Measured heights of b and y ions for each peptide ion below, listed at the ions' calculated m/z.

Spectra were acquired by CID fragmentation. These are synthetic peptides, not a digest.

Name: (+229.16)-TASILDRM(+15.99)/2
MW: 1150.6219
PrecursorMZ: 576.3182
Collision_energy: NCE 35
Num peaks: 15
322.154 430 y2
331.218 90 b1
402.255 80 b2
411.213 40 y7 2+
437.181 40 y3
489.287 90 b3
493.795 769 b7 2+
550.265 80 y4
602.371 180 b4
663.349 20 y5
715.455 190 b5
750.381 60 y6
821.419 100 y7
830.482 999 b6
986.583 50 b7

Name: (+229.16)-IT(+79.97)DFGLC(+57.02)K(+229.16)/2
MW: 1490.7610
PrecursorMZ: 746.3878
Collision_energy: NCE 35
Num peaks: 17
343.254 110 b1
376.276 160 y1
427.244 160 y5 2+
484.757 10 y6 2+
524.268 90 b2
536.306 120 y2
575.264 10 y7 2+
639.295 360 b3
649.390 90 y3
706.412 999 y4
786.364 110 b4
843.385 40 b5
853.480 719 y5
956.469 50 b6
968.507 679 y6
1116.500 40 b7
1149.521 30 y7

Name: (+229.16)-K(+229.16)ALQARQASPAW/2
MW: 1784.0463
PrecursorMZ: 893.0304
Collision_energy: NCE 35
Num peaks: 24
276.134 11 y2
373.187 91 y3
460.219 34 y4
563.877 261 b6 2+
587.428 329 b1
627.906 148 b7 2+
658.465 159 b2
659.315 45 y6
663.424 284 b8 2+
706.941 647 b9 2+
755.467 170 b10 2+
771.549 159 b3
790.985 999 b11 2+
815.416 272 y7
886.453 34 y8
899.608 114 b4
970.645 91 b5
1014.512 114 y9
1126.746 91 b6
1127.596 204 y10
1198.633 420 y11
1254.805 23 b7
1325.842 57 b8
1412.874 182 b9

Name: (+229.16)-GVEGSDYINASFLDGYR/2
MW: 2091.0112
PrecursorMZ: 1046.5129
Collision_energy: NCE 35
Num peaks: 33
386.260 79 b2
395.204 855 y3
510.231 26 y4
515.303 197 b3
572.324 53 b4
578.293 13 y10 2+
623.315 26 y5
659.356 79 b5
717.338 79 y12 2+
770.383 66 y6
774.383 999 b6
789.365 26 y14 2+
853.886 66 y15 2+
857.415 171 y7
903.421 26 y16 2+
928.452 92 y8
937.446 263 b7
1050.531 53 b8
1155.579 53 y10
1164.573 223 b9
1235.611 145 b10
1318.643 868 y11
1322.643 79 b11
1433.670 53 y12
1469.711 66 b12
1520.702 39 y13
1577.723 210 y14
1582.795 39 b13
1697.822 920 b14
1706.766 105 y15
1754.844 39 b15
1805.834 26 y16
1917.907 66 b16

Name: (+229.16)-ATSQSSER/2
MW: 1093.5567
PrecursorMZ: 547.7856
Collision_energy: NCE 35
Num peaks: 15
175.119 351 y1
239.616 27 y4 2+
301.207 189 b1
303.646 13 y5 2+
304.162 54 y2
391.194 27 y3
402.255 149 b2
478.226 135 y4
489.287 216 b3
617.346 378 b4
693.316 108 y6
704.378 270 b5
791.410 405 b6
794.364 405 y7
920.452 999 b7

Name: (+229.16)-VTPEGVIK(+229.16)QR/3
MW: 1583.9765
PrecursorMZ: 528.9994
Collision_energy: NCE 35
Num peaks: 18
175.119 183 y1
303.178 33 y2
329.239 233 b1
330.721 67 y3 2+
387.263 50 y4 2+
430.286 200 b2
465.308 999 y6 2+
578.356 316 y8 2+
628.880 366 y9 2+
641.910 366 b8 2+
656.382 549 b4
660.435 50 y3
705.940 483 b9 2+
713.403 483 b5
773.519 67 y4
812.472 133 b6
925.556 17 b7
929.609 33 y6

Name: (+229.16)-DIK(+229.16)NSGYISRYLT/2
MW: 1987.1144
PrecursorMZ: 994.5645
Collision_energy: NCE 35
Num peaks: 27
345.197 60 b1
458.281 10 b2
537.321 20 b6 2+
552.314 10 y4
618.853 40 b7 2+
639.346 30 y5
675.395 50 b8 2+
718.911 40 b9 2+
752.430 20 y6
765.927 30 y11 2+
796.962 170 b10 2+
815.539 50 b3
822.470 999 y12 2+
878.493 220 b11 2+
915.493 90 y7
929.582 60 b4
935.035 280 b12 2+
972.515 110 y8
1016.614 20 b5
1059.547 50 y9
1073.635 20 b6
1173.590 70 y10
1236.699 60 b7
1349.783 50 b8
1436.815 20 b9
1530.848 30 y11
1643.932 50 y12

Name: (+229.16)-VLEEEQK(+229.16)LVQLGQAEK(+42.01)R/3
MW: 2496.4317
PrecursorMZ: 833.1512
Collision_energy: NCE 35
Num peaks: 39
329.239 140 b1
345.224 260 y2
442.323 120 b2
474.267 50 y3
486.267 20 y8 2+
535.801 20 y9 2+
545.304 70 y4
571.365 180 b3
592.343 10 y10 2+
657.887 519 b7 2+
673.363 70 y5
700.408 380 b4
714.429 839 b8 2+
730.384 549 y6
763.963 999 b9 2+
770.972 130 y11 2+
835.002 10 y12 2+
843.468 230 y7
884.535 460 b11 2+
899.523 230 y13 2+
913.045 240 b12 2+
957.509 90 b6
964.044 300 y14 2+
971.527 430 y8
977.075 350 b13 2+
1012.593 250 b14 2+
1028.565 190 y15 2+
1070.595 360 y9
1077.115 579 b15 2+
1085.107 869 y16 2+
1162.167 340 b16 2+
1183.679 200 y10
1314.767 20 b7
1427.851 30 b8
1526.919 60 b9
1540.937 20 y11
1654.978 10 b10
1668.996 10 y12
1825.083 20 b12

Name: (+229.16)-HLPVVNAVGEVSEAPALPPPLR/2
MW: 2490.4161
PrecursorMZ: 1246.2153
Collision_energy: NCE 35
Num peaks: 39
367.229 340 b1
480.313 859 b2
482.309 110 y4
577.366 30 b3
579.361 999 y5
672.896 10 b11 2+
676.434 270 b4
692.445 110 y6
763.482 40 y7
766.428 20 y15 2+
775.503 230 b5
780.933 10 b13 2+
816.451 20 b14 2+
860.535 589 y8
889.546 210 b6
931.572 739 y9
957.038 20 b17 2+
960.583 360 b7
1054.091 10 b19 2+
1059.651 420 b8
1060.615 190 y10
1063.104 50 y21 2+
1116.673 70 b9
1147.647 390 y11
1246.715 40 y12
1344.784 250 b11
1375.758 100 y13
1431.816 50 b12
1432.779 709 y14
1531.848 250 y15
1560.858 270 b13
1602.885 230 y16
1631.895 400 b14
1716.928 440 y17
1728.948 20 b15
1799.985 100 b16
1815.996 240 y18
1913.069 649 b17
1915.065 80 y19